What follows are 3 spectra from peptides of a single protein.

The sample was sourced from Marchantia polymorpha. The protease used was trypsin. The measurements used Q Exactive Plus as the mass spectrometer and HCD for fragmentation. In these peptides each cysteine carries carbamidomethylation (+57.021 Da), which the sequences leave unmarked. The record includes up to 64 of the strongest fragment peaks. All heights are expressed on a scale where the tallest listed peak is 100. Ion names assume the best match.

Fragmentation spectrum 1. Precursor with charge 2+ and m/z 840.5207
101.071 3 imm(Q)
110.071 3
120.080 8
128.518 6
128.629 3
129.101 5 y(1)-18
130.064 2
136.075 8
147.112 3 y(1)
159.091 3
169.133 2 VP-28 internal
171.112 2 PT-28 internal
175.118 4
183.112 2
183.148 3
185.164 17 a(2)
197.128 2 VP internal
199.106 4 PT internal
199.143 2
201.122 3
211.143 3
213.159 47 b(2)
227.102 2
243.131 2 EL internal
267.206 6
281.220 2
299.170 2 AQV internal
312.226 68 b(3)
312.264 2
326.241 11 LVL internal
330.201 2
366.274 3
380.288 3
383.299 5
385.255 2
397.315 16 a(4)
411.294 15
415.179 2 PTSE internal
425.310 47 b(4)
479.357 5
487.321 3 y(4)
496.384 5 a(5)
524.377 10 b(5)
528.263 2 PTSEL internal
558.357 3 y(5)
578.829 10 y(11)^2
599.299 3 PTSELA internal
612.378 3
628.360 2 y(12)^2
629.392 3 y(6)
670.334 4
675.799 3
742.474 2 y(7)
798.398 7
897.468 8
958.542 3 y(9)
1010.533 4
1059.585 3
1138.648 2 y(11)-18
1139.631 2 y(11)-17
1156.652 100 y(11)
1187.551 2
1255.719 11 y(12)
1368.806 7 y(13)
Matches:
1. VLVLVPTSELAAQVLK - almost certain

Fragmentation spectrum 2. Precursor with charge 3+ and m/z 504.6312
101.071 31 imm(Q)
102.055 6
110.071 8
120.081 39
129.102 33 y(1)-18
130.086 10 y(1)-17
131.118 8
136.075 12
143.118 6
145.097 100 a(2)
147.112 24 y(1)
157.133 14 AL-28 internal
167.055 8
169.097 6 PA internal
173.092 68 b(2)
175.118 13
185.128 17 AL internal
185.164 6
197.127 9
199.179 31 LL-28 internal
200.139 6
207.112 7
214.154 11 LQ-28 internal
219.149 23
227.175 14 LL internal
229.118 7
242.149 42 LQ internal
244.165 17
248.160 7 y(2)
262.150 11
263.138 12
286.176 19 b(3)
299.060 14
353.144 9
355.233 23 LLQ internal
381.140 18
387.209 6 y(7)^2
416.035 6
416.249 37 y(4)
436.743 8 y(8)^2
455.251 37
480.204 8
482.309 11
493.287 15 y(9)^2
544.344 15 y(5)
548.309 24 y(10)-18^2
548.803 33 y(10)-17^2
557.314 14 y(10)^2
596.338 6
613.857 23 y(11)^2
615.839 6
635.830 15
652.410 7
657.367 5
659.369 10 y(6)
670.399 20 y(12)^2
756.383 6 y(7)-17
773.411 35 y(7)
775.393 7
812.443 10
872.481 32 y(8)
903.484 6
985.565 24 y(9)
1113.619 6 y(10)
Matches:
1. TALLQLVNDKPATK - almost certain

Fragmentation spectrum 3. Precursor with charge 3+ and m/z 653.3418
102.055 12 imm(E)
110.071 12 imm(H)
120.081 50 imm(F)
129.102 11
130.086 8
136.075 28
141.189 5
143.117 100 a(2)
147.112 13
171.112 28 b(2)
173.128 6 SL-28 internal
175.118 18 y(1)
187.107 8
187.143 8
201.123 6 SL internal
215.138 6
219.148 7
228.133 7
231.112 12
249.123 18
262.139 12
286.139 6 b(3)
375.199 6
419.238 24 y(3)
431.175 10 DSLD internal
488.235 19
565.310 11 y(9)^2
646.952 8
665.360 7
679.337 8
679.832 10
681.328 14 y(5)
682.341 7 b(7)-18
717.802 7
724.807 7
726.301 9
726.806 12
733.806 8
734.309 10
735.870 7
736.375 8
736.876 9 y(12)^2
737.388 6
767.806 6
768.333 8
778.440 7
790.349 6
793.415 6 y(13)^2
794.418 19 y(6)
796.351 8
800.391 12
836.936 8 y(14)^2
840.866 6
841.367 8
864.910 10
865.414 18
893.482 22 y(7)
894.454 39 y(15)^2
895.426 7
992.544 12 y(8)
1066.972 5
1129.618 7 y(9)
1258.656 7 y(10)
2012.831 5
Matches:
1. GIDSLDVEHVVLFDFPR - almost certain

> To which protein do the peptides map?
DEAD-box RNA helicase (AXG93_3310s1060, A0A176W0W1).

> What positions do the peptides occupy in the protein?
VLVLVPTSELAAQVLK (668-683), TALLQLVNDKPATK (838-851), GIDSLDVEHVVLFDFPR (920-936).

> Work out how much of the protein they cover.
Out of 995 residues, 47; that is 5%.